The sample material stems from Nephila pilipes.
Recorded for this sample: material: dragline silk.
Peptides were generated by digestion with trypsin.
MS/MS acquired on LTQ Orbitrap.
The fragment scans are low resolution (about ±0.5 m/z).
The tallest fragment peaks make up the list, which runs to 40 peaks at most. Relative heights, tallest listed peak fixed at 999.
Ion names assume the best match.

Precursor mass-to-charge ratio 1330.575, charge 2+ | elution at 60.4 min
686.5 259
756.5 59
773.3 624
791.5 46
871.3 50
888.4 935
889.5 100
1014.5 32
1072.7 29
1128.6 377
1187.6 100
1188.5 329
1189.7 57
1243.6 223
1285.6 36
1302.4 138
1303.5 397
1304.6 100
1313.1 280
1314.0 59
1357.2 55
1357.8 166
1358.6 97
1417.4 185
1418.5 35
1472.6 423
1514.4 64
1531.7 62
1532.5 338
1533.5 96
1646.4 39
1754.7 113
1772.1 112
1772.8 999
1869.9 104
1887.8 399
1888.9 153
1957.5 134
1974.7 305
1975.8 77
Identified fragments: 686.5 y6; 1014.5 y9 +NVD; 1128.6 y10 +N; 1243.6 y11 +D; 1357.8 y12 +N; 1472.6 y13 +D; 1772.8 y16 +GQD; 1887.8 y17 +N(deam); 1302.4 y23^2; 773.3 b7; 888.4 b8 +N(deam); 1188.5 b11 +GQD; 1303.5 b12 +D; 1417.4 b13 +N; 1532.5 b14 +D; 1646.4 b15 +N; 1974.7 b18 +NVD; 1754.7 y16-18; 1869.9 y17-18; 871.3 b8-17; 1285.6 b12-18; 1514.4 b14-18; 889.5 b8 13C; 1189.7 b11 13C; 1304.6 b12 13C; 1358.6 y12 13C; 1418.5 b13 13C; 1533.5 b14 13C; 1888.9 y17 13C; 1975.8 b18 13C
Likeliest peptide: GRDNQSDN(deam)GQDDNDNNVDILGDLR (prob. 0.90)
Mods: deamidation on N8
Molecular formula: C102H162N36O48
Calculated mass: 2659.1342 Da
Share of listed intensity explained: 89%
Cleavages seen: 9 of 23
Protein: Uncharacterized protein (NPIL_72661, A0A8X6MMH5)
Residues: 548-571
Protein's organism: Nephila pilipes
Neutral mass: 2659.135 Da